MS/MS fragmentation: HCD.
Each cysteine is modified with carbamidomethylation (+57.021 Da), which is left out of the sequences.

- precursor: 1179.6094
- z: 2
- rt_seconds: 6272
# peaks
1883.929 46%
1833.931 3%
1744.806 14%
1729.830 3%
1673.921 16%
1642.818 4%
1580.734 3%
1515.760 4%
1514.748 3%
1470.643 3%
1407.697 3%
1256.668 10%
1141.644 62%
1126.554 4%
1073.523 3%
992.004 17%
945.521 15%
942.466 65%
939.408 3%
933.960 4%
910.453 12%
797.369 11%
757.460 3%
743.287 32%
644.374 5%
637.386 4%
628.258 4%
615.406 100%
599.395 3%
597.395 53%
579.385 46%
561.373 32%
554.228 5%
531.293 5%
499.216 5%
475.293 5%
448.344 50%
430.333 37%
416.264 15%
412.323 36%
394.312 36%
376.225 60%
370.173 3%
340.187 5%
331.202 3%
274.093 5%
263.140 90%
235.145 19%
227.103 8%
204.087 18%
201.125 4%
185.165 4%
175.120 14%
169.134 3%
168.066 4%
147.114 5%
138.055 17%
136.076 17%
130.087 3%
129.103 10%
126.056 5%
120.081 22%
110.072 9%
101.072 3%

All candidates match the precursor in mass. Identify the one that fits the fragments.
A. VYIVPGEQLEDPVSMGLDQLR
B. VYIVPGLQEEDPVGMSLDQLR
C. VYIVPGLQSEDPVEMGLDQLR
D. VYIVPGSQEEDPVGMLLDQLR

Option: D; peptide: VYIVPGSQEEDPVGMLLDQLR. Per candidate, the matched b and y ions number 11 for A, 11 for B, 11 for C and 16 for D.

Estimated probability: 99%
Labelled peaks: 175.120 [y1 +R], 416.264 [y3 +QL], 531.293 [y4 +D], 644.374 [y5 +L], 757.460 [y6 +L], 945.521 [y8 +GM], 1141.644 [y10 +PV], 1256.668 [y11 +D], 1514.748 [y13 +EE], 1642.818 [y14 +Q], 1883.929 [y17 +PGS], 942.466 [y17(2+)], 992.004 [y18(2+) +V], 263.140 [b2 +VY], 376.225 [b3 +I], 475.293 [b4 +V], 933.960 [y17-NH3(2+)], 235.145 [a2], 370.173 [int PGSQ], 499.216 [int PGSQE], 628.258 [int PGSQEE], 101.072 [immonium Q], 136.076 [immonium Y], 1515.760 [y13 isotope]